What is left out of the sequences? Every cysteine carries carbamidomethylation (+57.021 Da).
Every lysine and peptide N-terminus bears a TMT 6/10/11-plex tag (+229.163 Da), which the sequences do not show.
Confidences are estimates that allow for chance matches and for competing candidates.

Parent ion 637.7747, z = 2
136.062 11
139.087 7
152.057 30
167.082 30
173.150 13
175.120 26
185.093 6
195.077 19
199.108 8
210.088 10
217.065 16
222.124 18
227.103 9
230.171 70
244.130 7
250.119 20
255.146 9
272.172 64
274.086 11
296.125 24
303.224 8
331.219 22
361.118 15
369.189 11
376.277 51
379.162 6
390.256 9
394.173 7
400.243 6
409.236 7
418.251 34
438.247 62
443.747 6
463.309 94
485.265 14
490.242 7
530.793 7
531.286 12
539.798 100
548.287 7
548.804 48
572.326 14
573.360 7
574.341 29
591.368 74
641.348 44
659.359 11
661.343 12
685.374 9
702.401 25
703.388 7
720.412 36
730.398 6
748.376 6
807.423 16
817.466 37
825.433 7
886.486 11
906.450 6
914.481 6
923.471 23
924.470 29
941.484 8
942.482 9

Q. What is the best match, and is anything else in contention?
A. TSPGS[+79.9663]PS[+79.9663]PR
ID confidence: 99%

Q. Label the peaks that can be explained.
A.
whole tag: 230.171
y2: 272.172
y4-H3PO4: 438.247
b5-H3PO4: 641.348
b2: 418.251
y1: 175.120
b1: 331.219
b4: 572.326
a2: 390.256
y2-NH3: 255.146
a1: 303.224
b2-H2O: 400.243

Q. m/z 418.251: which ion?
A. The ion b2 gives the peak at m/z 418.251; it corresponds to the first 2 residues (TS), charge 1+.

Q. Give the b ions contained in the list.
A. b1, b2 and b4.

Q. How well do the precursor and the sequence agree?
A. Theoretical m/z 637.7727; mass error +3.2 ppm.